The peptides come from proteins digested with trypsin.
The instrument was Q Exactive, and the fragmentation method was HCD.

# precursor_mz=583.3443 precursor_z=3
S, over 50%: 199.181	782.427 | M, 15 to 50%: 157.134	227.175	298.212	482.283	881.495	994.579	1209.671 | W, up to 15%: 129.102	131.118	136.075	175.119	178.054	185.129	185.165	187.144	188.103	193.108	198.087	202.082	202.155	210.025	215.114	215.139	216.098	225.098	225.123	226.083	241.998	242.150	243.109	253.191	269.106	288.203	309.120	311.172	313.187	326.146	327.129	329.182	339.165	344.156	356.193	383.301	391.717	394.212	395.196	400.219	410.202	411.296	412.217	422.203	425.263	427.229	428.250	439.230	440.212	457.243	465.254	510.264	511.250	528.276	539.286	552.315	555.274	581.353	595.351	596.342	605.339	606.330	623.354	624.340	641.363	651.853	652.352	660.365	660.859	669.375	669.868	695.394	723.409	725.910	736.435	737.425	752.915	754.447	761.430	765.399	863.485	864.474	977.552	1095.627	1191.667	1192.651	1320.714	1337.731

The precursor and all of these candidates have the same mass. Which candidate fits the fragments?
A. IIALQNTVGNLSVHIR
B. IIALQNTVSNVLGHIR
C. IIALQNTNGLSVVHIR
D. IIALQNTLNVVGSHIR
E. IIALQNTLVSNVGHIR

(E)
b and y ions matched: 15 for A, 16 for B, 15 for C, 16 for D and 21 for E.

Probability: 0.99
Ion assignments: {"157.134": "IA-CO internal", "175.119": "y1", "185.129": "IA internal", "187.144": "TL-CO internal", "188.103": "NT-CO internal", "198.087": "NT-H2O internal", "199.181": "a2", "202.082": "SN internal", "215.114": "QN-CO internal", "215.139": "TL internal", "216.098": "NT internal", "227.175": "b2", "242.150": "LQ internal", "243.109": "QN internal", "288.203": "y2", "298.212": "b3", "311.172": "NTL-H2O internal", "313.187": "ALQ internal", "326.146": "QNT-H2O internal", "329.182": "NTL internal", "344.156": "QNT internal", "356.193": "LQN internal", "383.301": "a4", "391.717": "y7++", "400.219": "VSNV internal", "411.296": "b4", "425.263": "y3", "427.229": "ALQN internal", "428.250": "NTLV internal", "457.243": "LQNT internal", "465.254": "y4-NH3", "482.283": "y4", "581.353": "y5", "605.339": "y11++", "660.365": "y12-H2O++", "660.859": "y12-NH3++", "669.375": "y12++", "695.394": "y6", "725.910": "y13++", "736.435": "b7-H2O", "737.425": "b7-NH3", "752.915": "y14-NH3++", "754.447": "b7", "761.430": "y14++", "765.399": "y7-NH3", "782.427": "y7", "863.485": "y8-H2O", "864.474": "y8-NH3", "881.495": "y8", "977.552": "y9-NH3", "994.579": "y9", "1095.627": "y10", "1191.667": "y11-H2O", "1192.651": "y11-NH3", "1209.671": "y11", "1320.714": "y12-NH3", "1337.731": "y12"}